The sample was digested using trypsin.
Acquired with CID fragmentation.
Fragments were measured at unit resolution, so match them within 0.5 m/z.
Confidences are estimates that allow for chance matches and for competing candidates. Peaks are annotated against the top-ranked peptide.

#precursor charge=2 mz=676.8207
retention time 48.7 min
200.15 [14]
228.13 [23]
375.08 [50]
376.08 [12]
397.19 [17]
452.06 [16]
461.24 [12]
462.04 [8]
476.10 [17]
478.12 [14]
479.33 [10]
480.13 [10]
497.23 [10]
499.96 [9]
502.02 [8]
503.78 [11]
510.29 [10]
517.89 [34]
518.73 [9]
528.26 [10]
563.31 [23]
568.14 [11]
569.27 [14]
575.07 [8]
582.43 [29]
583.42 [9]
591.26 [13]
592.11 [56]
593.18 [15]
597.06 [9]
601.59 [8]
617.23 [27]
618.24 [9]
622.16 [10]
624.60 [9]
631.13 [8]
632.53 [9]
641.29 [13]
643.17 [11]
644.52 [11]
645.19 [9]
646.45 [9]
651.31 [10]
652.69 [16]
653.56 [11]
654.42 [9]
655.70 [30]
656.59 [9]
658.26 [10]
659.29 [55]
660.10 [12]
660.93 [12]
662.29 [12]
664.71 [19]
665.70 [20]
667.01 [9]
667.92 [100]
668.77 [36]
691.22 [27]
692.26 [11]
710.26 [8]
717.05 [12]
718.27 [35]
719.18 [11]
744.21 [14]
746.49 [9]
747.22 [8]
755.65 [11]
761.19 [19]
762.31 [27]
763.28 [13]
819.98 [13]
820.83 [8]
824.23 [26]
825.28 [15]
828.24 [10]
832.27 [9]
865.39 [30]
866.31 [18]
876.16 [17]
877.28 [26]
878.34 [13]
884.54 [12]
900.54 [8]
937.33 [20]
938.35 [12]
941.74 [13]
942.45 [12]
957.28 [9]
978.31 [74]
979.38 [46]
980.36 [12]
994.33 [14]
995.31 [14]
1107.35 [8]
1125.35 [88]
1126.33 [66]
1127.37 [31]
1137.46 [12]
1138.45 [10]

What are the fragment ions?
478.12 [y4]; 592.11 [y5]; 691.22 [y6]; 762.31 [y7]; 877.28 [y8]; 978.31 [y9]; 1125.35 [y10]; 228.13 [b2]; 375.08 [b3]; 476.10 [b4]; 591.26 [b5]; 662.29 [b6]; 761.19 [b7]; 1107.35 [y10-18]; 645.19 [b6-17]; 744.21 [b7-17 or y7-18]; 667.92 [p-18^2]; 376.08 [b3 M+1]; 593.18 [y5 M+1]; 692.26 [y6 M+1]; 763.28 [y7 M+1]; 878.34 [y8 M+1]; 979.38 [y9 M+1]; 1126.33 [y10 M+1]

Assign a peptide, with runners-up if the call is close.
NLFTDAVNTDDK
Match confidence: 99%